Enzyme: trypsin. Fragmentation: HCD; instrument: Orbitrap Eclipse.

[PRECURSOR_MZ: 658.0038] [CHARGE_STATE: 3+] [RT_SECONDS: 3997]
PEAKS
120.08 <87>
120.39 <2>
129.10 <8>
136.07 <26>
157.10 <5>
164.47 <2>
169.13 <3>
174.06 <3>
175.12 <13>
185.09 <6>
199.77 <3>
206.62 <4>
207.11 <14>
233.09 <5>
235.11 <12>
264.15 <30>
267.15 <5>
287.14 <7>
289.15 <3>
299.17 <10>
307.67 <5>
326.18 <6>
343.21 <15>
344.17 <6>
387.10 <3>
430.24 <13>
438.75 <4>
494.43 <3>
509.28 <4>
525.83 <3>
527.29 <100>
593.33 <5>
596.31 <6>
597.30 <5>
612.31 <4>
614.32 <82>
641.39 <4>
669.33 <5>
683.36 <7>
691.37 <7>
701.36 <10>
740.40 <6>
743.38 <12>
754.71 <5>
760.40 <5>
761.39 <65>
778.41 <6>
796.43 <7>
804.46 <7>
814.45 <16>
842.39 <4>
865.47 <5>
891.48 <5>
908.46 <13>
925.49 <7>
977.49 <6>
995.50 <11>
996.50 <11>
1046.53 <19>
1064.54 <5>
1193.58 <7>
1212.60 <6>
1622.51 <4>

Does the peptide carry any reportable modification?
Yes; acetylation on the N-terminus.

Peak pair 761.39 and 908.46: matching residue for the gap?
Observed difference: 147.07. Matching residue: phenylalanine (F). Residue mass: 147.07.

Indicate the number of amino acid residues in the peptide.
Number of residues: 17.

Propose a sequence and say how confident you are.
(ac)-MIGQKTLYSFFSPSPAR
Est. probability: 99%
Could also be: none found

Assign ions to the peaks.
- 527.29: y5+
- 120.08: immonium F
- 614.32: y6+
- 761.39: y7+
- 264.15: y5++
- 136.07: immonium Y
- 1046.53: b9-H2O+
- 814.45: b7+
- 343.21: y3+
- 207.11: y4-NH3++
- 430.24: y4+
- 175.12: y1+
- 908.46: y8+
- 743.38: y7-H2O+
- 235.11: int SF
- 996.50: y9+ isotope
- 995.50: y9+
- 299.17: int IGQ
- 701.36: b6+
- 683.36: b6-H2O+
- 287.14: b2+
- 796.43: b7-H2O+
- 344.17: b3+
- 596.31: y6-H2O+
- 326.18: y3-NH3+
- 185.09: int SP
- 307.67: y6++
- 1064.54: b9+
- 597.30: y6-NH3+
- 157.10: int SP-CO
- 509.28: y5-H2O+
- 206.62: y4-H2O++
- 174.06: b1+

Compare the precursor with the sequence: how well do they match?
Computed m/z 658.0047, giving -1.4 ppm error.

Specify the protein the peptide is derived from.
Uracil-DNA glycosylase (UNG, P13051), residues 1 to 17.

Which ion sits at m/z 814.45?
m/z: 814.45 | Ion: b7+ | Description: the first 7 residues (MIGQKTL), charge 1+